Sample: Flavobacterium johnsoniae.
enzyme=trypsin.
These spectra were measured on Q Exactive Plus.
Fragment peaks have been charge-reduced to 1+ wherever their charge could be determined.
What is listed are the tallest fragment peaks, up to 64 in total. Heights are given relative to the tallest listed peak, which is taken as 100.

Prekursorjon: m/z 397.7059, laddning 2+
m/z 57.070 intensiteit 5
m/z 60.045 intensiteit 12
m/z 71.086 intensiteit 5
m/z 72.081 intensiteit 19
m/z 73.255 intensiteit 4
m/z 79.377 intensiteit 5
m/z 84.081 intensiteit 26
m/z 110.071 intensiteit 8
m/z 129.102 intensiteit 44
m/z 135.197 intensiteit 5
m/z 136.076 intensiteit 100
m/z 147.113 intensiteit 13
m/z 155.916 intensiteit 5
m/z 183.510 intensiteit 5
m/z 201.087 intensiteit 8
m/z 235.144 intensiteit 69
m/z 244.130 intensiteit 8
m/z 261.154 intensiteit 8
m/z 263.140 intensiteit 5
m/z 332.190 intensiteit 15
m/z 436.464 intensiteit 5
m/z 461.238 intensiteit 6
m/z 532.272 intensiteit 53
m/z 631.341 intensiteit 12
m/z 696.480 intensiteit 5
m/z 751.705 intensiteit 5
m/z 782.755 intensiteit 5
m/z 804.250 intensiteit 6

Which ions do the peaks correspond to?
Imm-V = 72.081, Imm-K-NH3 = 84.081, y1-H2O = 129.102, Imm-Y = 136.076, y1 = 147.113, int AE = 201.087, a2 = 235.144, y2-NH3 = 244.130, y2 = 261.154, b2 = 263.140, y3 = 332.190, y4 = 461.238, y5 = 532.272, y6 = 631.341

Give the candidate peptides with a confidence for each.
YVAEANK
Conf.: almost certain, 99%
Alternative assignments: none found

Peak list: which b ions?
b2.

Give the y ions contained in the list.
y1, y2, y3, y4, y5 and y6.

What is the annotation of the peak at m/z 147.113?
m/z 147.113 is labelled y1, which refers to the last residue (K), charge 1+.

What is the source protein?
Uroporphyrinogen-III synthase (SAMN05444388_11178, A0A1M7EYF5), residues 241 to 247.